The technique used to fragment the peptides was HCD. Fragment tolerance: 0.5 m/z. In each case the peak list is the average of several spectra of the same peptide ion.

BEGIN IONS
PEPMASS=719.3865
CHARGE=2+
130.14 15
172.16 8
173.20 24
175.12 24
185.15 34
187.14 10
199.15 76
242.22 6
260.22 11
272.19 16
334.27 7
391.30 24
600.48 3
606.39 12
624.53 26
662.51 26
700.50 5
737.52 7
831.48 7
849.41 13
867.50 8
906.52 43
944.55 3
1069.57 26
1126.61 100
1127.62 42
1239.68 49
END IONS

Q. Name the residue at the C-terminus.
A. Lysine, symbol K.

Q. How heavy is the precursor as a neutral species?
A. 1436.758 Da, i.e. (m/z − 1.00728) × 2.

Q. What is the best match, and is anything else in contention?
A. VVIGYDEGTIMIK
Conf.: firm

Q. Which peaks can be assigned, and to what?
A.
* 130.14 = y1-NH3
* 199.15 = b2
* 242.22 = y2-H2O
* 260.22 = y2
* 391.30 = y3
* 662.51 = y6
* 906.52 = y8
* 1069.57 = y9
* 1126.61 = y10
* 1127.62 = y10 iso1
* 1239.68 = y11

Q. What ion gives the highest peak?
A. The peak at m/z 1126.61 is the ion y10, which here means the last 10 residues (GYDEGTIMIK), charge 1+.